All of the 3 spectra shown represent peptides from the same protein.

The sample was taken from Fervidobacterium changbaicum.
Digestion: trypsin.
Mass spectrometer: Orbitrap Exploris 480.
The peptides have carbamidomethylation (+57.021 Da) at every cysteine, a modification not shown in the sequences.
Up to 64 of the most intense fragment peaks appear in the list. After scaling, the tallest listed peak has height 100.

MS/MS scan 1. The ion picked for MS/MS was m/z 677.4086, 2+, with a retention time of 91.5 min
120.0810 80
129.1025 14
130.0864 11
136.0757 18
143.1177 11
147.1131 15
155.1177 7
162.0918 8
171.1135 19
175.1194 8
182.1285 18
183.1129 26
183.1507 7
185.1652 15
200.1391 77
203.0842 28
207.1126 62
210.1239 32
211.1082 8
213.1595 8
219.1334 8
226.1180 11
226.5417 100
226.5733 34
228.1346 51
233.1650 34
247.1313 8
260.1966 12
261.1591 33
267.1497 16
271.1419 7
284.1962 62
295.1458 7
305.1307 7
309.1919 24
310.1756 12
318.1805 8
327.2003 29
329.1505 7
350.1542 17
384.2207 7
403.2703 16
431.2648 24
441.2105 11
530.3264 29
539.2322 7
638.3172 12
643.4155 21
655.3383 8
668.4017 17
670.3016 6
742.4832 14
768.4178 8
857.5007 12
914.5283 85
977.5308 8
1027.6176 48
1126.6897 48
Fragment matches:
y1 +K	147.1131
y2 +L	260.1966
y5 +GNV	530.3264
y6 +L	643.4155
y7 +V	742.4832
y8 +D	857.5007
y9 +G	914.5283
y10 +I	1027.6176
y11 +V	1126.6897
b2 +QV	228.1346
b3 +V	327.2003
y1-H2O	129.1025
y1-NH3	130.0864
b2-H2O	210.1239
b2-NH3	211.1082
b3-H2O	309.1919
b3-NH3	310.1756
b10-H2O	977.5308
a2	200.1391
parent-H2O^2	668.4017
internal-IG-CO	143.1177
internal-IG	171.1135
internal-VI-CO	185.1652
internal-VI	213.1595
internal-GNV	271.1419
Top candidate: QVVIGDVLGNVLK
Posterior probability: 0.99

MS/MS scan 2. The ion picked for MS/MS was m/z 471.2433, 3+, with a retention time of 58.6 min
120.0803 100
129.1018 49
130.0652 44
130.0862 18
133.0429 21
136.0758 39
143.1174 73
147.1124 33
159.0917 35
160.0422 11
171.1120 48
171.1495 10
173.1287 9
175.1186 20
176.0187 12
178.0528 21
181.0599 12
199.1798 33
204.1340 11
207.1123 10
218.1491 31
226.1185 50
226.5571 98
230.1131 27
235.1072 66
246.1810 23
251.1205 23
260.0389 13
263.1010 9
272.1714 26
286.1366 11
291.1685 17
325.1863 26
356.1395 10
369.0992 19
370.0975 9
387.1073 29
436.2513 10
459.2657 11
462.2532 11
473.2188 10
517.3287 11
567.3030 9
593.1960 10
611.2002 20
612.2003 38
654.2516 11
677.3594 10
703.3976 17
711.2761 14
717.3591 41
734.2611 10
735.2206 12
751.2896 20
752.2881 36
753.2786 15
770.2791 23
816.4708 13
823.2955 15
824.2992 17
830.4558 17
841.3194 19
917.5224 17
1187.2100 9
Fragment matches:
y1 +K	147.1124
y2 +A	218.1491
y6	703.3976
y7 +L	816.4708
y8 +T	917.5224
y8^2	459.2657
y10^2 +DT	567.3030
y1-H2O	129.1018
y1-NH3	130.0862
a2	251.1205
imm(F)	120.0803
Top candidate: MFDTTLEKLDAK
Posterior probability: 0.99

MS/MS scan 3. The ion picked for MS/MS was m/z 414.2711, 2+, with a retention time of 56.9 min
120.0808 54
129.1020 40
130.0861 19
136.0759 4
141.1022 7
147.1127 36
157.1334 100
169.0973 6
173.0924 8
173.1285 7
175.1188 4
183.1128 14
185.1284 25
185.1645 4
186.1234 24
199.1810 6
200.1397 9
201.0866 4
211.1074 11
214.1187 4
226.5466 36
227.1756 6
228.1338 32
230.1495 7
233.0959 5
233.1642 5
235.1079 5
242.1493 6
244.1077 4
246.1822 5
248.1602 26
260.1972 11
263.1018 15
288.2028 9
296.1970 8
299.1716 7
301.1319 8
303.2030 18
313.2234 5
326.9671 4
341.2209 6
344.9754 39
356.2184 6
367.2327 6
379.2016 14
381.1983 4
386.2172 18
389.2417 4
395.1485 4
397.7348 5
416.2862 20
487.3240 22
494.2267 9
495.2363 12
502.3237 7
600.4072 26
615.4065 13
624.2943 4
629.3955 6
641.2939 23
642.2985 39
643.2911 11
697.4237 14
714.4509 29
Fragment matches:
y1 +K	147.1127
y2 +V	246.1822
y3 +G	303.2030
y4 +L	416.2862
y5 +A	487.3240
y6 +L	600.4072
y7 +N	714.4509
b2 +LN	228.1338
b3 +L	341.2209
y1-H2O	129.1020
y1-NH3	130.0861
y7-NH3	697.4237
b2-NH3	211.1074
a2	200.1397
a3	313.2234
internal-ALG	242.1493
internal-NLA	299.1716
Top candidate: LNLALGVK
Posterior probability: 0.99

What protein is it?
Arginine--tRNA ligase (argS, A0ABX5QUM6).

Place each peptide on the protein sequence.
QVVIGDVLGNVLK (131-143), MFDTTLEKLDAK (231-242), LNLALGVK (517-524).

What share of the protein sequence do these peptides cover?
33 of 542 residues; coverage 6%.